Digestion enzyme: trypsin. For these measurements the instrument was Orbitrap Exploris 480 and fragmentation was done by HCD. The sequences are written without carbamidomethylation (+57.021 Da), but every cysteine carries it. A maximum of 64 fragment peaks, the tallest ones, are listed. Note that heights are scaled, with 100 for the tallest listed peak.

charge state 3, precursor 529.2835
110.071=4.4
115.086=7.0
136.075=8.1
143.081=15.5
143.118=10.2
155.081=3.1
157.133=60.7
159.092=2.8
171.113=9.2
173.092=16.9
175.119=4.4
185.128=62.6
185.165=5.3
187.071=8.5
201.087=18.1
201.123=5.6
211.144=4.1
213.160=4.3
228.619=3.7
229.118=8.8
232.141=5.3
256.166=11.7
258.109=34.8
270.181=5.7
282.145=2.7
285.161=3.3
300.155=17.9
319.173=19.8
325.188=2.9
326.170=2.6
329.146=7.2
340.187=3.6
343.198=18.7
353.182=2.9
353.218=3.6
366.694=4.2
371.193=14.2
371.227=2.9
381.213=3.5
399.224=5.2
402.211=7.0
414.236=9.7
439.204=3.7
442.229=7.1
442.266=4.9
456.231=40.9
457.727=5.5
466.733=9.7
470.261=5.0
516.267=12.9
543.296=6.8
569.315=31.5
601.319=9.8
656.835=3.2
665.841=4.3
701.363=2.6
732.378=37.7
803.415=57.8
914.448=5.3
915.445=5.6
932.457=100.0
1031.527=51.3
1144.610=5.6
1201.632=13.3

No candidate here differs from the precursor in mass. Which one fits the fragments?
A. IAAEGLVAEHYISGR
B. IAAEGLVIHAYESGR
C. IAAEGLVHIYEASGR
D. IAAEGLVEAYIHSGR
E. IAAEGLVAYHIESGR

D, that is, IAAEGLVEAYIHSGR. Series b and y, matched ions: 17 for A, 15 for B, 15 for C, 23 for D and 15 for E.

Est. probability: 0.99
Peak labels: 175.119 y1 | 232.141 y2 | 319.173 y3 | 456.231 y4 | 228.619 y4²⁺ | 569.315 y5 | 285.161 y5²⁺ | 732.378 y6 | 366.694 y6²⁺ | 803.415 y7 | 402.211 y7²⁺ | 932.457 y8 | 466.733 y8²⁺ | 1031.527 y9 | 516.267 y9²⁺ | 1144.610 y10 | 1201.632 y11 | 601.319 y11²⁺ | 665.841 y12²⁺ | 701.363 y13²⁺ | 185.128 b2 | 256.166 b3 | 442.229 b5 | 439.204 y4-NH3 | 914.448 y8-H2O | 457.727 y8-H2O²⁺ | 656.835 y12-H2O²⁺ | 157.133 a2 | 414.236 a5 | 115.086 internal AA-CO | 143.081 internal AA | 143.118 internal GL-CO | 171.113 internal GL | 173.092 internal AE-CO | 185.165 internal LV-CO | 187.071 internal EG | 201.087 internal AE | 201.123 internal VE-CO | 213.160 internal LV | 229.118 internal VE | 258.109 internal AEG | 270.181 internal GLV | 282.145 internal EGL-H2O | 300.155 internal EGL | 329.146 internal AAEG | 371.193 internal AEGL | 399.224 internal EGLV | 110.071 immonium H | 136.075 immonium Y | 915.445 y8-H2O 13C